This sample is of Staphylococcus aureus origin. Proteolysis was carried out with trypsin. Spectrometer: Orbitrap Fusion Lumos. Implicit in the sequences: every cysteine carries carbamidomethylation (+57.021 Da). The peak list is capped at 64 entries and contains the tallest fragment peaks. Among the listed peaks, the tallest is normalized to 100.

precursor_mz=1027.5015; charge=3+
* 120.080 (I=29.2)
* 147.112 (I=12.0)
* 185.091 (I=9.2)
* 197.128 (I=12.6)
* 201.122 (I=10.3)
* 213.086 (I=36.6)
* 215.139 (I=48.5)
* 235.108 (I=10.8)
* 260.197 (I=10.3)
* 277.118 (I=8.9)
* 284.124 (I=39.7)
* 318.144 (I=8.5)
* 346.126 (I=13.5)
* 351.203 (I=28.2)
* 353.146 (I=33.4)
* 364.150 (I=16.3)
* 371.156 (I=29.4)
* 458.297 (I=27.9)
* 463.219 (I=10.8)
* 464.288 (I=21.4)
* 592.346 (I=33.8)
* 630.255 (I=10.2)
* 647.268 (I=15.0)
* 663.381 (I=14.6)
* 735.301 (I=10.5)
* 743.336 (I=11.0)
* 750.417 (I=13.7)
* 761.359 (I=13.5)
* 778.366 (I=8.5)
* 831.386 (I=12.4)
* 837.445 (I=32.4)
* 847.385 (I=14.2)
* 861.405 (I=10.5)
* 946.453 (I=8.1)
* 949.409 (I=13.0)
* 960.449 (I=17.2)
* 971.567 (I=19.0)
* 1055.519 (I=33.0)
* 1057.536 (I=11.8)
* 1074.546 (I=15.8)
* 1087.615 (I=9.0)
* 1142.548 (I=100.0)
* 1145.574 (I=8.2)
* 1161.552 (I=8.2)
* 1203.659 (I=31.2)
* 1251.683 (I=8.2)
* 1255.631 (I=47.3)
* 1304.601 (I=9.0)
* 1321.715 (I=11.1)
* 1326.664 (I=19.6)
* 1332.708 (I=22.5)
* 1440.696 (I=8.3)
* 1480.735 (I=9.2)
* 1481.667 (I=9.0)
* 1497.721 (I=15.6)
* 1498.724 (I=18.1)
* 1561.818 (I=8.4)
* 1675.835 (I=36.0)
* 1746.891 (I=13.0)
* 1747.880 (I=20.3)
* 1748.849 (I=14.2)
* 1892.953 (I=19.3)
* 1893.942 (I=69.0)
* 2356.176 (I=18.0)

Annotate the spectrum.
147.112	y1
351.203	y3
464.288	y4
592.346	y6
663.381	y7
750.417	y8
837.445	y9
1055.519	y10
1142.548	y11
1255.631	y12
1326.664	y13
1440.696	y14
1497.721	y15
778.366	b7
318.144	b3-H2O
647.268	b6-H2O
761.359	b7-NH3
1074.546	b10-NH3
346.126	int(TDE)
120.080	immonium F
1498.724	y15 13C

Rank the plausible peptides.
STFNNTIVTITDEFGNALSW(diox)SSAGALGFK (confidence 0.90)

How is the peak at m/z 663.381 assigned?
The peak at m/z 663.381 is the ion y7, which here means the last 7 residues (AGALGFK), charge 1+.

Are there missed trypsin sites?
Missed cleavages: none.

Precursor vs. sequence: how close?
The error is +1.7 ppm, given a calculated m/z of 1027.4998.